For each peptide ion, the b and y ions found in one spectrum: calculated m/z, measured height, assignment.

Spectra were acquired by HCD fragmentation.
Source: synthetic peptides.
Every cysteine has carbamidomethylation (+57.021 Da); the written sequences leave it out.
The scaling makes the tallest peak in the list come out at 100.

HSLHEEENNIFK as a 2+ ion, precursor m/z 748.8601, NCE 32
147.113,21 <y1+>
225.098,53 <b2+>
294.181,57 <y2+>
338.182,19 <b3+>
367.167,3 <b6++>
407.265,6 <y3+>
431.688,6 <b7++>
475.241,13 <b4+>
488.710,33 <b8++>
521.308,4 <y4+>
545.731,100 <b9++>
580.273,23 <y9++>
602.273,16 <b10++>
604.284,11 <b5+>
635.351,7 <y5+>
636.815,4 <y10++>
680.331,12 <y11++>
733.326,8 <b6+>
764.394,7 <y6+>
862.369,9 <b7+>
893.436,12 <y7+>
976.412,11 <b8+>
1022.479,21 <y8+>
1090.455,35 <b9+>
1159.538,30 <y9+>
1203.539,19 <b10+>
1272.622,18 <y10+>
1350.607,5 <b11+>
1359.654,11 <y11+>

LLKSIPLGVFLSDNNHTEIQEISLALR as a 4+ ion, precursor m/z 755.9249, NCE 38
175.119,56 <y1+>
227.175,19 <b2+>
288.203,15 <y2+>
326.723,4 <b6++>
355.270,7 <b3+>
359.240,31 <y3+>
383.265,4 <b7++>
411.776,4 <b8++>
442.302,15 <b4+>
461.310,3 <b9++>
465.274,2 <y8++>
472.324,26 <y4+>
555.386,17 <b5+>
559.356,100 <y5+>
652.439,3 <b6+>
672.440,51 <y6+>
705.391,12 <y12++>
762.412,3 <y13++>
765.523,3 <b7+>
801.483,46 <y7+>
819.434,5 <y14++>
822.545,34 <b8+>
876.947,3 <y15++>
920.463,17 <y16++>
929.541,36 <y8+>
977.005,5 <y17++>
1042.625,23 <y9+>
1050.540,4 <y18++>
1068.682,5 <b10+>
1171.668,27 <y10+>
1272.716,38 <y11+>
1409.775,9 <y12+>

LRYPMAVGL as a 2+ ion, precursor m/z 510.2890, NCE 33
132.102,36 <y1+>
189.123,69 <y2+>
265.658,3 <b4++>
270.192,6 <b2+>
288.192,6 <y3+>
366.697,7 <b6++>
416.231,3 <b7++>
433.256,7 <b3+>
661.349,21 <b5+>
732.386,100 <b6+>
831.455,46 <b7+>
888.476,25 <b8+>